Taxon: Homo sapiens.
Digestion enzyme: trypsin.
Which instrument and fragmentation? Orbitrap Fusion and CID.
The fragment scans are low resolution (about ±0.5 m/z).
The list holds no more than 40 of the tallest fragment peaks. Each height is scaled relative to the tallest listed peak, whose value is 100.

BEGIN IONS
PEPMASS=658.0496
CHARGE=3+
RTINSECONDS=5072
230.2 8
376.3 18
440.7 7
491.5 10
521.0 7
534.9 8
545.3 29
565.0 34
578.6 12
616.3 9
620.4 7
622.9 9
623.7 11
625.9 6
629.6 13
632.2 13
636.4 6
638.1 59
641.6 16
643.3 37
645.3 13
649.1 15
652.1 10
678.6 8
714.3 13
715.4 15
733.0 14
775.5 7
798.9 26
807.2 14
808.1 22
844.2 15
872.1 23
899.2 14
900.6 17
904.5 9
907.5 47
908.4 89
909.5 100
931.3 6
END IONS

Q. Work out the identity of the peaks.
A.
| m/z | ion |
|---|---|
| 376.3 | y1 |
| 440.7 | y3(2+) |
| 491.5 | y4(2+) |
| 545.3 | b3 |
| 565.0 | y5(2+) |
| 616.3 | b4 |
| 629.6 | y6(2+) |
| 652.1 | prec-H2O(3+) |
| 714.3 | y8(2+) |
| 715.4 | b5 |
| 844.2 | b6 |

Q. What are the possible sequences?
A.
1. [TMT6plex]-EGEAVEFTFK[TMT6plex]K[TMT6plex], 99%

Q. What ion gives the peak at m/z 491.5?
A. m/z 491.5 corresponds to y4(2+), i.e. the last 4 residues (TFKK), charge 2+.